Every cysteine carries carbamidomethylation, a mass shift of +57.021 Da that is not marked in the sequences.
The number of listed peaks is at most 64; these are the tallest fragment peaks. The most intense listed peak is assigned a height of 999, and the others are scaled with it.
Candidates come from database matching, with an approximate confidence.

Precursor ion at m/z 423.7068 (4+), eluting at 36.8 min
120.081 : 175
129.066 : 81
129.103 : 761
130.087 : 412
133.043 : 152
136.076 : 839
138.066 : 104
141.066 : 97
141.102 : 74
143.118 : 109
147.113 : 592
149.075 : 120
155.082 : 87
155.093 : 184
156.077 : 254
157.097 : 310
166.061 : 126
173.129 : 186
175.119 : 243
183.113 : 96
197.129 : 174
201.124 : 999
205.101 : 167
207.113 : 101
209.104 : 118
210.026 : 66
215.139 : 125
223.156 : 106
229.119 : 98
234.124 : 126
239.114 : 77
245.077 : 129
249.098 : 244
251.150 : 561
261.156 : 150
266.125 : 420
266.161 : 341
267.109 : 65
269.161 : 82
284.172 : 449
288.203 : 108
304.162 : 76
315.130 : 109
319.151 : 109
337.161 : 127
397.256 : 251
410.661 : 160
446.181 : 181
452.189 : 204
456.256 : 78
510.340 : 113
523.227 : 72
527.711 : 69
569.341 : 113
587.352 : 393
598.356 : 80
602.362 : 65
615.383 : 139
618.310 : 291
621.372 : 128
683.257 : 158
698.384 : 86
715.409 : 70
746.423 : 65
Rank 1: HQADACHAYQILHK
Confidence: very high, 99%
Next best: none
Mods: only the fixed ones
Formula: C73H110N24O21S
Monoisotopic mass: 1690.7998 Da
Precursor mass error: -1.0 ppm
Explained intensity: 46%
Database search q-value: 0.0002
Observed mass: 1690.798 Da
Ions assigned: [(129.103, "y1-H2O"), (130.087, "y1-NH3"), (133.043, "imm(C(cam))"), (136.076, "imm(Y)"), (147.113, "y1"), (249.098, "b2-NH3"), (266.125, "b2"), (266.161, "y2-H2O"), (284.172, "y2"), (315.130, "int QAD"), (319.151, "b3-H2O"), (337.161, "b3"), (397.256, "y3"), (410.661, "b7++"), (446.181, "b8++"), (452.189, "b4"), (510.340, "y4"), (523.227, "b5"), (527.711, "b9++"), (621.372, "y5-NH3"), (683.257, "b6")]

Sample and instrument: Protease: trypsin. Instrument: Q Exactive.